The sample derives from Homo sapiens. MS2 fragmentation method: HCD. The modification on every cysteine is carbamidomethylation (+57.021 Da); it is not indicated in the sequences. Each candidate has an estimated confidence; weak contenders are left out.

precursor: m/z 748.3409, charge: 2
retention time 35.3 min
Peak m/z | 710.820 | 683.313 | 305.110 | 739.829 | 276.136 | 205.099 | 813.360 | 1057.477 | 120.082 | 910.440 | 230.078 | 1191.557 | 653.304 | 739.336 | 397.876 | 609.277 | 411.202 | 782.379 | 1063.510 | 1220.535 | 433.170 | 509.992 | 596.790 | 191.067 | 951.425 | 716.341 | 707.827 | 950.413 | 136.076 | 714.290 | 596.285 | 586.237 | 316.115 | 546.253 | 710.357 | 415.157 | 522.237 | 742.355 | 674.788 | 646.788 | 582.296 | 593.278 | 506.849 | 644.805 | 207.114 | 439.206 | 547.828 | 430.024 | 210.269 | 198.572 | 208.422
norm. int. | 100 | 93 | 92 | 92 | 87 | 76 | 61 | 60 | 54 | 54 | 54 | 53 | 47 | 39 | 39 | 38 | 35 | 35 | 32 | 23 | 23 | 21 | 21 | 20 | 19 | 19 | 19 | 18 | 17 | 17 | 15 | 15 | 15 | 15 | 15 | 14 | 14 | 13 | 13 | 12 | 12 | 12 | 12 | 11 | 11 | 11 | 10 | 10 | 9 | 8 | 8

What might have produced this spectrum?
FGAYM(+15.99)QVHIQNDG
Confidence: 0.99
Other possibilities: none found

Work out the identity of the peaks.
710.820 b12 2+; 683.313 y6; 305.110 y3; 739.829 parent-NH3 2+; 276.136 b3; 205.099 b2; 813.360 b7; 1057.477 y9; 120.082 imm(F); 910.440 y8; 230.078 internal ND; 1191.557 b10; 653.304 b11 2+; 739.336 parent-H2O 2+; 411.202 a4; 782.379 y7; 1063.510 b9; 1220.535 y10; 433.170 y4; 596.790 b10 2+ M+1; 191.067 y2; 951.425 b8 M+1; 716.341 parent-CH4SO 2+; 950.413 b8; 136.076 imm(Y); 714.290 b6; 596.285 b10 2+; 586.237 b5; 546.253 y5; 415.157 y4-H2O; 522.237 b5-CH4SO; 644.805 b11-NH3 2+; 439.206 b4

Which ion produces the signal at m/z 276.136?
For m/z 276.136, the assignment is b3: the first 3 residues (FGA), charge 1+.

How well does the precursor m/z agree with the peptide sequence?
Calculated m/z 748.3354 implies an error of +7.4 ppm.

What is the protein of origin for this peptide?
D-aminoacyl-tRNA deacylase 1 (DTD1, Q8TEA8), residues 127 to 139.

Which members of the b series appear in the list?
b2, b3, b4, b5, b6, b7, b8, b9, b10, b11 and b12.